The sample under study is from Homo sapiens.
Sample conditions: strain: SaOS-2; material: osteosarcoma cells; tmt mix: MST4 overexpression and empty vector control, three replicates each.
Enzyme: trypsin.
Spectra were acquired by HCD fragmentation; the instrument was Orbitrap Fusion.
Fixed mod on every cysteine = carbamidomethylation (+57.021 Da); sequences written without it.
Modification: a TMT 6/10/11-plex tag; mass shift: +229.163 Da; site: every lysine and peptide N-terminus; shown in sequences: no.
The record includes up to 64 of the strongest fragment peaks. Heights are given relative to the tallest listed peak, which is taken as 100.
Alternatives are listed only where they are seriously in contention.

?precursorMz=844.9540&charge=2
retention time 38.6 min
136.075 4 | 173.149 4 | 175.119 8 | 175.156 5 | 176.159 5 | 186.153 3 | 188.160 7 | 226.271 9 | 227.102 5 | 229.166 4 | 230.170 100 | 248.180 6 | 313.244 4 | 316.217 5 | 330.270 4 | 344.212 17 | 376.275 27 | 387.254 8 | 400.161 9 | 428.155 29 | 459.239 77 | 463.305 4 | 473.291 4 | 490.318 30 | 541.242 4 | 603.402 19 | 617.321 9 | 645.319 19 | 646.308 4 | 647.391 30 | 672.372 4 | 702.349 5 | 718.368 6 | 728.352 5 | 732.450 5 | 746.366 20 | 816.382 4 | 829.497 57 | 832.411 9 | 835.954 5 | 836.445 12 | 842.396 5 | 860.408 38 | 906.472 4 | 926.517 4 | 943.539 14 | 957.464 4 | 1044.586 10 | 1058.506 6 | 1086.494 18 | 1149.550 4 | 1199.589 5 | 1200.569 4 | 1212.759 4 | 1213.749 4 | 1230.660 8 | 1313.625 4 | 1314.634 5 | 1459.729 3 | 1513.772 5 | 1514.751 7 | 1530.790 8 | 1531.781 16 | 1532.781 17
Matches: {"NDWTNPEINK": "99%"}
PTMs: only the fixed ones | Theoretical neutral mass: 1687.8935 Da | Explained intensity: 70% | Cleavages seen: 9 of 9 | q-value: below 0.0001 | Organism: Homo sapiens | Neutral mass: 1687.893 Da
Fragment annotation:
136.075 4 = unknown | 173.149 4 = unknown | 175.119 8 = unknown | 175.156 5 = unknown | 176.159 5 = unknown | 186.153 3 = unknown | 188.160 7 = unknown | 226.271 9 = unknown | 227.102 5 = internal-PE | 229.166 4 = unknown | 230.170 100 = cleaved tag | 248.180 6 = unknown | 313.244 4 = unknown | 316.217 5 = a1 | 330.270 4 = unknown | 344.212 17 = b1 | 376.275 27 = y1 | 387.254 8 = unknown | 400.161 9 = unknown | 428.155 29 = unknown | 459.239 77 = b2 | 463.305 4 = unknown | 473.291 4 = y2-NH3 | 490.318 30 = y2 | 541.242 4 = unknown | 603.402 19 = y3 | 617.321 9 = a3 | 645.319 19 = b3 | 646.308 4 = unknown | 647.391 30 = unknown | 672.372 4 = unknown | 702.349 5 = unknown | 718.368 6 = a4 | 728.352 5 = b4-H2O | 732.450 5 = y4 | 746.366 20 = b4 | 816.382 4 = unknown | 829.497 57 = y5 | 832.411 9 = a5 | 835.954 5 = precursor-H2O^2 | 836.445 12 = precursor-NH3^2 | 842.396 5 = b5-H2O | 860.408 38 = b5 | 906.472 4 = unknown | 926.517 4 = y6-NH3 | 943.539 14 = y6 | 957.464 4 = b6 | 1044.586 10 = y7 | 1058.506 6 = a7 | 1086.494 18 = b7 | 1149.550 4 = unknown | 1199.589 5 = b8 | 1200.569 4 = unknown | 1212.759 4 = unknown | 1213.749 4 = unknown | 1230.660 8 = y8 | 1313.625 4 = b9 | 1314.634 5 = b9+i | 1459.729 3 = unknown | 1513.772 5 = unknown | 1514.751 7 = unknown | 1530.790 8 = unknown | 1531.781 16 = unknown | 1532.781 17 = unknown